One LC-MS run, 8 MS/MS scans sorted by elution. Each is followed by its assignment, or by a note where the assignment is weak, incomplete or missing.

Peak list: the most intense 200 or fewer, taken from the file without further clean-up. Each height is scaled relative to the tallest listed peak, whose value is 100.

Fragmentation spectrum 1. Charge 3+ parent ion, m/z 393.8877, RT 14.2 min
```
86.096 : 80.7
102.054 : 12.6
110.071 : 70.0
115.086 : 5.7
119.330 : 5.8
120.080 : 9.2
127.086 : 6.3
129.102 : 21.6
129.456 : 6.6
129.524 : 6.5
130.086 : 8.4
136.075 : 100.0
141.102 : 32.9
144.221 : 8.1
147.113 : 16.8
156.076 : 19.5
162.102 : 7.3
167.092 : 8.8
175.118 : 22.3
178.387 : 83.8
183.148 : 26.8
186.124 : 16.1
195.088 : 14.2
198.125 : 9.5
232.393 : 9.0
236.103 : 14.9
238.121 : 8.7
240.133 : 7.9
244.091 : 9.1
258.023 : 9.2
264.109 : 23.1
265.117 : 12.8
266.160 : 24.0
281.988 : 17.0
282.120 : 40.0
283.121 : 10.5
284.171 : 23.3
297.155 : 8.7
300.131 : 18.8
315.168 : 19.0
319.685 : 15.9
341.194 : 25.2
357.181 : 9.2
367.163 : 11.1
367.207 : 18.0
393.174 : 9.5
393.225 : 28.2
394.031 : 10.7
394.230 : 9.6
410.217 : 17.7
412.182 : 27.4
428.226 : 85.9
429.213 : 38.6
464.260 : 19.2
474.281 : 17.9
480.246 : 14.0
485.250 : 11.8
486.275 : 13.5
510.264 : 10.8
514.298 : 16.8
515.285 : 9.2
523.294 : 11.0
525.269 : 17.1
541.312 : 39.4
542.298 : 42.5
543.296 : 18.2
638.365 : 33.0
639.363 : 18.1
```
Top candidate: [+57.0215]-KENLPISGHK
ID confidence: very likely
Alternatives: none found
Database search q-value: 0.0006
Peak annotations: 147.113 = y1 +K; 284.171 = y2 +H; 341.194 = y3 +G; 428.226 = y4 +S; 541.312 = y5 +I; 638.365 = y6 +P; 319.685 = y6 2+; 186.124 = b1 +[+57.0215]-K; 315.168 = b2 +E; 429.213 = b3 +N; 542.298 = b4 +L; 129.102 = y1-H2O; 130.086 = y1-NH3; 266.160 = y2-H2O; 410.217 = y4-H2O; 523.294 = y5-H2O; 297.155 = b2-H2O; 412.182 = b3-NH3; 525.269 = b4-NH3; 514.298 = a4; 167.092 = internal GH-CO; 195.088 = internal GH; 244.091 = internal EN; 264.109 = internal SGH-H2O; 282.120 = internal SGH; 357.181 = internal ENL; 86.096 = imm. L/I; 102.054 = imm. E; 110.071 = imm. H; 283.121 = internal SGH iso1; 543.296 = b4 iso1; 639.363 = y6 iso1

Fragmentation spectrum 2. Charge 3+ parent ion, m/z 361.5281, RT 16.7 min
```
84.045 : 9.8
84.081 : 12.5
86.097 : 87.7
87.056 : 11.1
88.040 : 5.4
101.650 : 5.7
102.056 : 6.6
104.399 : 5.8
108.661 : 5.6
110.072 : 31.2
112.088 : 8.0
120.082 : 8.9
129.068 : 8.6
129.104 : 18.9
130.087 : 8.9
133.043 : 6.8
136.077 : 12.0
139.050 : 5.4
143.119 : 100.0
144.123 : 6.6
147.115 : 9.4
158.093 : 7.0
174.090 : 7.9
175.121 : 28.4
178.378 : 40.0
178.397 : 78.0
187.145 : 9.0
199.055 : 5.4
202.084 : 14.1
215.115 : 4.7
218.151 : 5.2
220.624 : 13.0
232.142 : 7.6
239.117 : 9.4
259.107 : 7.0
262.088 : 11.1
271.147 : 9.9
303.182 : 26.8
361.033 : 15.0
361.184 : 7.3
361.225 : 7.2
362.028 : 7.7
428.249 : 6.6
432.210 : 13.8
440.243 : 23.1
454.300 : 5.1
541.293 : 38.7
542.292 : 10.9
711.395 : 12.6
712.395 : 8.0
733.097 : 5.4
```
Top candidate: GINSGITHAGR
ID confidence: near certain
Alternatives: none found
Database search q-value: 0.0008
Peak annotations: 175.121 = y1 +R; 232.142 = y2 +G; 303.182 = y3 +A; 440.243 = y4 +H; 220.624 = y4 2+; 541.293 = y5 +T; 271.147 = y5 2+; 711.395 = y7 +GI; 158.093 = y1-NH3; 215.115 = y2-NH3; 143.119 = a2; 129.068 = internal AG; 174.090 = internal NS-CO; 202.084 = internal NS; 239.117 = internal TH; 259.107 = internal NSG; 86.097 = imm. L/I; 87.056 = imm. N; 110.072 = imm. H; 112.088 = imm. R-NH3; 144.123 = a2 iso1; 542.292 = y5 iso1; 712.395 = y7 iso1

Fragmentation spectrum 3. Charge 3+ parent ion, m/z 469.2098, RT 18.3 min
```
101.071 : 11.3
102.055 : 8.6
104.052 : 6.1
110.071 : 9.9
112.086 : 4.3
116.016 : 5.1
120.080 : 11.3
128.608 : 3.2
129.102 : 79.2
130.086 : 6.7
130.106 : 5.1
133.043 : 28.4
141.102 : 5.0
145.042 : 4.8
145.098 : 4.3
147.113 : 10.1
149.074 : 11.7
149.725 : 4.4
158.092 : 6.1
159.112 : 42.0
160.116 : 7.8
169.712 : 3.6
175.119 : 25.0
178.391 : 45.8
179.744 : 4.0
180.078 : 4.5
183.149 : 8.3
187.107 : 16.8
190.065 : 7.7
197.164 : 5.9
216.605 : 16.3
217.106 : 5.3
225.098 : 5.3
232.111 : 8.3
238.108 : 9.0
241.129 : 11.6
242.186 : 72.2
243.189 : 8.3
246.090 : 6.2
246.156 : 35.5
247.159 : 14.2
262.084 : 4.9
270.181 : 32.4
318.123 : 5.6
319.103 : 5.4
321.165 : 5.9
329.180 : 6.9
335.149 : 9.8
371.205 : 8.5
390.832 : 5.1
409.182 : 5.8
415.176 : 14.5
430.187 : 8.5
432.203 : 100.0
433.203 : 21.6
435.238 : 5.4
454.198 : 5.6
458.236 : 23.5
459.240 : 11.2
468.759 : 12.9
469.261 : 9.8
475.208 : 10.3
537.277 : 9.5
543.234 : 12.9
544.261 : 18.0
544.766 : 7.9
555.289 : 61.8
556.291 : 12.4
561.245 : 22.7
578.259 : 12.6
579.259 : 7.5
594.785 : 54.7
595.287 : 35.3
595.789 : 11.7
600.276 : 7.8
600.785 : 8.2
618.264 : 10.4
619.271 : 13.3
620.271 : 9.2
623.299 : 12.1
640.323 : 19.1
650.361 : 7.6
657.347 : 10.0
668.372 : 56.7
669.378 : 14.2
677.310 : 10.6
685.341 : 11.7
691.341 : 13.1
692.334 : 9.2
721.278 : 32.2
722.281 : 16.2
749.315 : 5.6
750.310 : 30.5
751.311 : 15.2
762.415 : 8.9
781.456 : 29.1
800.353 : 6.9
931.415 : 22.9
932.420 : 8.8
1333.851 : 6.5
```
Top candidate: [+57.0215]-C[+57.0215]TRPIC[+57.0215]EPC[+57.0215]R
ID confidence: likely
Alternatives: none found
Peak annotations: 175.119 = y1 +R; 335.149 = y2 +C[+57.0215]; 432.203 = y3 +P; 216.605 = y3 2+; 561.245 = y4 +E; 721.278 = y5 +C[+57.0215]; 931.415 = y7 +PI; 544.261 = y8 2+ +R; 594.785 = y9 2+ +T; 319.103 = b2 +[+57.0215]-C[+57.0215]T; 475.208 = b3 +R; 238.108 = b3 2+; 685.341 = b5 +PI; 158.092 = y1-NH3; 318.123 = y2-NH3; 415.176 = y3-NH3; 543.234 = y4-H2O; 190.065 = a1; 657.347 = a5; 102.055 = imm. E; 112.086 = imm. R-NH3; 133.043 = imm. C(cam); 217.106 = y3 2+ iso1; 433.203 = y3 iso1; 544.766 = y8 2+ iso1; 595.287 = y9 2+ iso1; 595.789 = y9 2+ iso2; 722.281 = y5 iso1; 932.420 = y7 iso1

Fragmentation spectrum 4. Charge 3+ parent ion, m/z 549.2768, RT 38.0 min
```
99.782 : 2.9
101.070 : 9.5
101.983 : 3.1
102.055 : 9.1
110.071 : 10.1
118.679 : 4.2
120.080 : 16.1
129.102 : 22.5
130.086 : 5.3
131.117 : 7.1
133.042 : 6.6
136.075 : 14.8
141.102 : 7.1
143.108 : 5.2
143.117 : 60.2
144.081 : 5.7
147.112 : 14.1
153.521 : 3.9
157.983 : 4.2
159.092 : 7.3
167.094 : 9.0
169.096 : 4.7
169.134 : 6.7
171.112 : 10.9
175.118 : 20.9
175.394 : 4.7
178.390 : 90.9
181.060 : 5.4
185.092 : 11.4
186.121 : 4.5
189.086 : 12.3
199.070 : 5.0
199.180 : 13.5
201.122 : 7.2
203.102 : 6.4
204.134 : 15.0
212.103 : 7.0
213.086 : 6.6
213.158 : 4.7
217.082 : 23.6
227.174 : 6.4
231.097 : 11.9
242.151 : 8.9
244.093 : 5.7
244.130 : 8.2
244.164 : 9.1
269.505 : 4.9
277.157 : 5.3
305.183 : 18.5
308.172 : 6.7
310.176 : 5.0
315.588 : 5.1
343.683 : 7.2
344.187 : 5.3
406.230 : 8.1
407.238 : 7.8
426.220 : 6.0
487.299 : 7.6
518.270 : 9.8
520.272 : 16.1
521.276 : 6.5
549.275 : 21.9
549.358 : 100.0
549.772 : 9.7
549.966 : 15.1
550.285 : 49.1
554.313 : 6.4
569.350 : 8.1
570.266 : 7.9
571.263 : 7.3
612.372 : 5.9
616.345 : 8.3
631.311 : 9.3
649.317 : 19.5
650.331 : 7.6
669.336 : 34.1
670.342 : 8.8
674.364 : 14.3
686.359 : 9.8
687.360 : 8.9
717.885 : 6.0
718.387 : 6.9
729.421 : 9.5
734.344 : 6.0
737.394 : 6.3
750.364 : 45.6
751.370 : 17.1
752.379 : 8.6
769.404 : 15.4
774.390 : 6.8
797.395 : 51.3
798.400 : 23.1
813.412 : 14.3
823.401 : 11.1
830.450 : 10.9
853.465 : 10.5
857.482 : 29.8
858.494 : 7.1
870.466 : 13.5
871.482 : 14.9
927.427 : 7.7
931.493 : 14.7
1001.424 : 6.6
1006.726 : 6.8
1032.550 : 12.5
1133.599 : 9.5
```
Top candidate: VLH[+57.0215]FDQVTENTTGK
ID confidence: toss-up
Alternatives: [+57.0215]-VLHFDQVTENTTGK, toss-up
Positional isomers that this scan does not fully resolve.
Peak annotations (top candidate): 147.112 = y1 +K; 204.134 = y2 +G; 305.183 = y3 +T; 406.230 = y4 +T; 520.272 = y5 +N; 649.317 = y6 +E; 750.364 = y7 +T; 213.158 = b2 +VL; 407.238 = b3 +H[+57.0215]; 554.313 = b4 +F; 669.336 = b5 +D; 797.395 = b6 +Q; 129.102 = y1-H2O; 130.086 = y1-NH3; 631.311 = y6-H2O; 769.404 = a6; 549.275 = precursor 3+; 570.266 = internal LH[+57.0215]FD; 101.070 = imm. Q; 102.055 = imm. E; 110.071 = imm. H; 120.080 = imm. F; 521.276 = y5 iso1; 670.342 = b5 iso1; 751.370 = y7 iso1; 752.379 = y7 iso2; 798.400 = b6 iso1

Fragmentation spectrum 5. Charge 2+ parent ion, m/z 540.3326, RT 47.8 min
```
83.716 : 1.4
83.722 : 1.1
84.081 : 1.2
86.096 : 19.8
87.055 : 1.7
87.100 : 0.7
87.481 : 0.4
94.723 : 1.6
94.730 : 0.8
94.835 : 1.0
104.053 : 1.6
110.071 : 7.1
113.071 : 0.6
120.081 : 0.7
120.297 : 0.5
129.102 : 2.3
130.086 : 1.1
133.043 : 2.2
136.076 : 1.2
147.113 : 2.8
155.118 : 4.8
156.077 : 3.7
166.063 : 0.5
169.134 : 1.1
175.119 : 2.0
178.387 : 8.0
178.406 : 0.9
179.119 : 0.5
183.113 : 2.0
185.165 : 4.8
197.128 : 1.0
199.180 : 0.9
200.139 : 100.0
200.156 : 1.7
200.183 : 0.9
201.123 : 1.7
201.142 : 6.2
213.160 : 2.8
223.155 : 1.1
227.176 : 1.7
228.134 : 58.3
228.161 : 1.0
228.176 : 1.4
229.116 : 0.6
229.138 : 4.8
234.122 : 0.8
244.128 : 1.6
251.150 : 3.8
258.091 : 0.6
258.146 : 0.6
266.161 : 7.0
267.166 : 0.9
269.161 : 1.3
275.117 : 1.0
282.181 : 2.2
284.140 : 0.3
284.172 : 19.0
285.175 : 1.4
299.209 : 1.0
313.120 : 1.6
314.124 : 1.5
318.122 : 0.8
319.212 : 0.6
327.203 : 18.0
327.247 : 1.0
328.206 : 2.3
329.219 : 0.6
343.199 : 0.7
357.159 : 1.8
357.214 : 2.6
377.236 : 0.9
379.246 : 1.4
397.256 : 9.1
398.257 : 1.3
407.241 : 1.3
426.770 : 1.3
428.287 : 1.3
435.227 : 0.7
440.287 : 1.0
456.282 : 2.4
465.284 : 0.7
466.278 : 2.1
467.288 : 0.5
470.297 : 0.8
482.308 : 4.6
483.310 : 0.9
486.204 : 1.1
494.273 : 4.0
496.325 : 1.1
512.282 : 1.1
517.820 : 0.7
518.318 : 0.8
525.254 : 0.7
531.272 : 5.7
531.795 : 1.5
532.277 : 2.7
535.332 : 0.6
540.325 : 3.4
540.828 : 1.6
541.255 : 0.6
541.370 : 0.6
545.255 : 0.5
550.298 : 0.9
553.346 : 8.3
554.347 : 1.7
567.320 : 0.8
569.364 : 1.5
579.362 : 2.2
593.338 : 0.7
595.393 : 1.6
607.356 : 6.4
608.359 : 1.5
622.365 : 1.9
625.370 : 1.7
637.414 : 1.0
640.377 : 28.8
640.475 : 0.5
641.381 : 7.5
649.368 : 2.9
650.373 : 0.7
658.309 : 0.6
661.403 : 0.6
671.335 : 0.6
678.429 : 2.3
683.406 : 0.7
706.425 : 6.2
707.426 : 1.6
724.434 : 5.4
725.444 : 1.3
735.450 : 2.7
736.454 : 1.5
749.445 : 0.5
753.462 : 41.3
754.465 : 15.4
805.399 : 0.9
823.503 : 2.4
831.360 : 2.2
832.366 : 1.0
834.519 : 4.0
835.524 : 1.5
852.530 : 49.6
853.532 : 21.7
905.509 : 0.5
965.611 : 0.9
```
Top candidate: [+57.0215]-GLVLSGVLHK
ID confidence: likely
Alternatives: none found
Peak annotations: 147.113 = y1 +K; 284.172 = y2 +H; 397.256 = y3 +L; 496.325 = y4 +V; 553.346 = y5 +G; 640.377 = y6 +S; 753.462 = y7 +L; 377.236 = y7 2+; 852.530 = y8 +V; 426.770 = y8 2+; 965.611 = y9 +L; 228.134 = b2 +[+57.0215]-GL; 327.203 = b3 +V; 440.287 = b4 +L; 683.406 = b7 +SGV; 129.102 = y1-H2O; 130.086 = y1-NH3; 266.161 = y2-H2O; 379.246 = y3-H2O; 622.365 = y6-H2O; 735.450 = y7-H2O; 834.519 = y8-H2O; 87.055 = a1; 200.139 = a2; 299.209 = a3; 183.113 = internal LS-H2O; 185.165 = internal LV-CO; 201.123 = internal LS; 213.160 = internal LV; 223.155 = internal LH-CO; 244.128 = internal SGV; 251.150 = internal LH; 258.146 = internal LSG; 357.214 = internal VLSG; 407.241 = internal GVLH; 84.081 = imm. K-NH3; 86.096 = imm. L/I; 110.071 = imm. H; 87.100 = imm. L/I iso1; 267.166 = y2-H2O iso1; 285.175 = y2 iso1; 328.206 = b3 iso1; 398.257 = y3 iso1; 554.347 = y5 iso1; 641.381 = y6 iso1; 736.454 = y7-H2O iso1; 754.465 = y7 iso1; 835.524 = y8-H2O iso1; 853.532 = y8 iso1

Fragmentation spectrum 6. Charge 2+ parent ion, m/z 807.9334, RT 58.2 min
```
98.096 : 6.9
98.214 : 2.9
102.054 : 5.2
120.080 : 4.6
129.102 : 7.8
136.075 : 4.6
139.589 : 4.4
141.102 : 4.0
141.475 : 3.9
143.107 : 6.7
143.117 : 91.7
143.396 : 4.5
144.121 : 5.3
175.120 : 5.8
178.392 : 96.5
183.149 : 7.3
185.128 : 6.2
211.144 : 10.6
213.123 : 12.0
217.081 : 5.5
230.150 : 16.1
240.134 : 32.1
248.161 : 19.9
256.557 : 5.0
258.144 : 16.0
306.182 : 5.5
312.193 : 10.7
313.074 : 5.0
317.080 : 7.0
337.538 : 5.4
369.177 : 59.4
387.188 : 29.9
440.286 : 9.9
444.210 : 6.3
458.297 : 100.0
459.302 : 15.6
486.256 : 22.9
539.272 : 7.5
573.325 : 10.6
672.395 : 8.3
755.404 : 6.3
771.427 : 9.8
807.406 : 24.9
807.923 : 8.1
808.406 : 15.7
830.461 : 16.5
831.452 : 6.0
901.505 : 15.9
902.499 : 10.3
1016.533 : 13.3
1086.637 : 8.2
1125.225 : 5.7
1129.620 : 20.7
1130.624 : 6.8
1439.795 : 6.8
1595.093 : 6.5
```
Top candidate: [+57.0215]-ISEVLDAGTVDPLTK
ID confidence: likely
Alternatives: none found
Peak annotations: 248.161 = y2 +TK; 458.297 = y4 +PL; 573.325 = y5 +D; 672.395 = y6 +V; 830.461 = y8 +GT; 901.505 = y9 +A; 1016.533 = y10 +D; 1129.620 = y11 +L; 258.144 = b2 +[+57.0215]-IS; 387.188 = b3 +E; 486.256 = b4 +V; 129.102 = y1-H2O; 440.286 = y4-H2O; 240.134 = b2-H2O; 369.177 = b3-H2O; 143.117 = a1; 230.150 = a2; 183.149 = internal PL-CO; 211.144 = internal PL; 217.081 = internal SE; 312.193 = internal PLT; 102.054 = imm. E; 144.121 = a1 iso1; 459.302 = y4 iso1; 1130.624 = y11 iso1

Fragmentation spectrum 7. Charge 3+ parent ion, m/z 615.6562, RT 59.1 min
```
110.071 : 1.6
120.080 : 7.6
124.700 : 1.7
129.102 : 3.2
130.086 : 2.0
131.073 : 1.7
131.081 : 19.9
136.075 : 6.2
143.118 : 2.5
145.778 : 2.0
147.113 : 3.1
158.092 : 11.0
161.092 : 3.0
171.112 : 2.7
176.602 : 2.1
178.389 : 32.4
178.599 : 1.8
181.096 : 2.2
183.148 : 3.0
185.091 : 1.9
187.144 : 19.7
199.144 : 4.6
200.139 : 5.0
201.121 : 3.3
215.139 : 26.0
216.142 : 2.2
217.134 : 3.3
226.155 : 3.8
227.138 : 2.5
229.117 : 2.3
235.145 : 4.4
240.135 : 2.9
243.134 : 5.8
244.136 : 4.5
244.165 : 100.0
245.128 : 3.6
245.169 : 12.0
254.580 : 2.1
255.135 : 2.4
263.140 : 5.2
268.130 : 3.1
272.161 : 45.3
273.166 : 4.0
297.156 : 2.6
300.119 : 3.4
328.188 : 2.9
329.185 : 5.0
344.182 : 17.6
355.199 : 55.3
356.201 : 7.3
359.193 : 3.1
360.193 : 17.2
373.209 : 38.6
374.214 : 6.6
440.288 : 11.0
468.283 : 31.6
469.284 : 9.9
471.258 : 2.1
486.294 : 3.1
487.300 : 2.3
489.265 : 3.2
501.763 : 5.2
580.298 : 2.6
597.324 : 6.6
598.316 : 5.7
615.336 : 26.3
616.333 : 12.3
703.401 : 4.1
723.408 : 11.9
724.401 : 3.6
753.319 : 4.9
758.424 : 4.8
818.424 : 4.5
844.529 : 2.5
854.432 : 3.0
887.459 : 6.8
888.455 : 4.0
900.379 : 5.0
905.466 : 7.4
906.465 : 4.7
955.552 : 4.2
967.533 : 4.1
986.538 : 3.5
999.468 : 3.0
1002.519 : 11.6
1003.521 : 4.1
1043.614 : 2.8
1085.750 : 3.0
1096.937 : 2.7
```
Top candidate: [+57.0215]-TITLEVEPSDTIENVK
ID confidence: likely
Alternatives: none found
Peak annotations: 147.113 = y1 +K; 489.265 = y4 +ENV; 703.401 = y6 +TI; 818.424 = y7 +D; 905.466 = y8 +S; 1002.519 = y9 +P; 501.763 = y9 2+; 272.161 = b2 +[+57.0215]-TI; 373.209 = b3 +T; 486.294 = b4 +L; 129.102 = y1-H2O; 130.086 = y1-NH3; 471.258 = y4-H2O; 887.459 = y8-H2O; 355.199 = b3-H2O; 468.283 = b4-H2O; 597.324 = b5-H2O; 131.081 = a1; 244.165 = a2; 185.091 = internal PS; 187.144 = internal IT-CO; 215.139 = internal IT; 229.117 = internal EV; 243.134 = internal LE; 300.119 = internal PSD; 344.182 = internal TLE; 216.142 = internal IT iso1; 245.169 = a2 iso1; 273.166 = b2 iso1; 356.201 = b3-H2O iso1; 374.214 = b3 iso1; 469.284 = b4-H2O iso1; 888.455 = y8-H2O iso1; 906.465 = y8 iso1; 1003.521 = y9 iso1

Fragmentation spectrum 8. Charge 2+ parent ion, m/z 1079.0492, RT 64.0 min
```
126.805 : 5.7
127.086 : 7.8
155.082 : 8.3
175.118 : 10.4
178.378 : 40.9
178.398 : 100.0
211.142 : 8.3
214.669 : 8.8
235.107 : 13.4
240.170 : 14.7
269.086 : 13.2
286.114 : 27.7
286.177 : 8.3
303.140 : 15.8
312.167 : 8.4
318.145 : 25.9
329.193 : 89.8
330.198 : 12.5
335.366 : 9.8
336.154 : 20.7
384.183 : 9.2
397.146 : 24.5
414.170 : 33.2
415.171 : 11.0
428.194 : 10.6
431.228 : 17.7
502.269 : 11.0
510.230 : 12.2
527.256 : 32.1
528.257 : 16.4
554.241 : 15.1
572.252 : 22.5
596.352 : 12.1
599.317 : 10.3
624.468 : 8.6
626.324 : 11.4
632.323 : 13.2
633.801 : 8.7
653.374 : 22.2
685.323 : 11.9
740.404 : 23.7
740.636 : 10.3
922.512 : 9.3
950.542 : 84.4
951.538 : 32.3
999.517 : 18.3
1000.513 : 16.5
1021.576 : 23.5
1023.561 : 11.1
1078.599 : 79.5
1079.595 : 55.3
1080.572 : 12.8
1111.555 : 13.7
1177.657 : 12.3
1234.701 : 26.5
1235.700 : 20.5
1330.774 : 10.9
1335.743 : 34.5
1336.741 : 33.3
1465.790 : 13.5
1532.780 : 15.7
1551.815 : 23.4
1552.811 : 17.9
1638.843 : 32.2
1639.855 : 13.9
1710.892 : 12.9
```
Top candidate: unknown

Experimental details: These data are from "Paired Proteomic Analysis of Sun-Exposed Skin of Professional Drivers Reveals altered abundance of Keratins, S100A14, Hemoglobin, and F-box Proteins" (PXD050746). Species of origin: Homo sapiens. Sample conditions: material: facial skin (microdermabrasion sample). The peptides result from digestion with trypsin. The measurements used Orbitrap Fusion Lumos as the mass spectrometer and HCD for fragmentation.